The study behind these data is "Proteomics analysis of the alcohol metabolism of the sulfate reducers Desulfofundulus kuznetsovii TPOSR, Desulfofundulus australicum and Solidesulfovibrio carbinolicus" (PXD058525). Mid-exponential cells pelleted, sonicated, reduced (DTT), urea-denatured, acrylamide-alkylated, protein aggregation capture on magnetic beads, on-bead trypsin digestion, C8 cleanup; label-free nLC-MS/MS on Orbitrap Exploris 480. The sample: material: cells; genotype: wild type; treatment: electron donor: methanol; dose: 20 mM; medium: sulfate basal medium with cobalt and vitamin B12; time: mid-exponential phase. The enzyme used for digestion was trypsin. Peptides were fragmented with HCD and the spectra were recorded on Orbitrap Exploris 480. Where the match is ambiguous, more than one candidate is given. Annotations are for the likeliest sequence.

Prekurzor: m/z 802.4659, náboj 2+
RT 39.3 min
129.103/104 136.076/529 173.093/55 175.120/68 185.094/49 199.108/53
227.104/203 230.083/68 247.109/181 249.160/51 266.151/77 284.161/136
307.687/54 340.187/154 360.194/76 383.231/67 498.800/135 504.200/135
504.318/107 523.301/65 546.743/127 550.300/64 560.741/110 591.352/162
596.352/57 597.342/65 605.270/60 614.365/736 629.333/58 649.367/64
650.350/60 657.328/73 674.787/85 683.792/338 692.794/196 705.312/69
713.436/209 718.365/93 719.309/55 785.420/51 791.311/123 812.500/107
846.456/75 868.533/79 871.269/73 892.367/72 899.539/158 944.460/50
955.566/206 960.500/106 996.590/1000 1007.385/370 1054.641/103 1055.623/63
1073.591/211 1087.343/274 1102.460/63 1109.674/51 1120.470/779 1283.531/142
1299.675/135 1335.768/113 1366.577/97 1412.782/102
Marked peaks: y(9) 955.566 | y(10) 1054.641 | y(8) 868.533 | y(1) 175.120 | b(5) 550.300 | b(6) 649.367 | y(11)++ 596.352
Matches:
1. LALDHVSPDLAALLR 0.90
Mods: none
Formula: C72H122N20O21
Calculated mass: 1602.9093 Da
Precursor error: +4.9 ppm
Bonds covered: 5 of 14
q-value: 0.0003
Protein: Anti-anti-sigma factor (C3Y92_01655, A0A4P6HI31)
Location: 232-246
Observed mass: 1602.917 Da
Order taken from the database: L1-D4, P8-L14
Apparently also in the isolation window: INKPGGVYMLPELPSVVPGALTR (3+), giving y(6) 614.365 | y(7) 713.436 | y(9) 899.539 | b(9) 960.500 | y(10) 996.590 | b(10) 1073.591 | y(11) 1109.674 | y(13) 1335.768 | b(13) 1412.782